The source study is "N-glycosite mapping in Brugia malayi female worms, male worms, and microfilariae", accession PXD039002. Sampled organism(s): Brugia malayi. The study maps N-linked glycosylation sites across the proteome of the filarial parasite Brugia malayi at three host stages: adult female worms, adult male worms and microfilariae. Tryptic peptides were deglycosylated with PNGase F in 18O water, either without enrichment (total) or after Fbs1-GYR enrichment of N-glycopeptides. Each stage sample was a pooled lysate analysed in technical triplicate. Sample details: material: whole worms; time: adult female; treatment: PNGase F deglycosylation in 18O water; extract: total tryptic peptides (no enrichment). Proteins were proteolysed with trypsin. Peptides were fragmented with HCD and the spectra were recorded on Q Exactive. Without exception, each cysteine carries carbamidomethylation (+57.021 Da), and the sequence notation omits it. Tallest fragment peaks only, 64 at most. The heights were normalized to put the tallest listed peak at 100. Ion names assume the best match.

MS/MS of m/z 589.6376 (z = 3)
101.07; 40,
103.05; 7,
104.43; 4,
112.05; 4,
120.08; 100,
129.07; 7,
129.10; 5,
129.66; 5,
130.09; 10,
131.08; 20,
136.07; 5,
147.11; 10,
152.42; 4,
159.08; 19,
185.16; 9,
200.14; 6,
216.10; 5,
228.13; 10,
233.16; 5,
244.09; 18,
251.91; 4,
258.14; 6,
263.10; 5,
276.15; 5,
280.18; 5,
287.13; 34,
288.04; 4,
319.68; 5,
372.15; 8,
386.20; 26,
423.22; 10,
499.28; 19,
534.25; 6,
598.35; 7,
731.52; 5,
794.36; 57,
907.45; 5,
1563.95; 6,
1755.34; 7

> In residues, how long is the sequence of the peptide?
Peptide length = 15 residues.

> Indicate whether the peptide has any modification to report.
No, nothing to report.

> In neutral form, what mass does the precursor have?
By the relation M = (m/z − 1.00728) × 3, M is 1765.891 Da.

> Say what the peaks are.
y1+ at 147.11, y2+ at 276.15, y3+ at 423.22, y6+ at 794.36, y7+ at 907.45, b2+ at 159.08, b3+ at 287.13, b4+ at 386.20, b5+ at 499.28, b6+ at 598.35, y1-H2O+ at 129.10, y1-NH3+ at 130.09, y2-H2O+ at 258.14, y4-NH3+ at 534.25, a2+ at 131.08, int QV-CO at 200.14, int NE-CO at 216.10, int QV at 228.13, int NE at 244.09, int DF at 263.10, int NEQ at 372.15, imm Q at 101.07, imm F at 120.08

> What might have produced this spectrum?
SAQVIVDFINEQFEK, probability 99%

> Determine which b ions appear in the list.
b2, b3, b4, b5 and b6.

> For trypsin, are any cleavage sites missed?
The peptide contains none.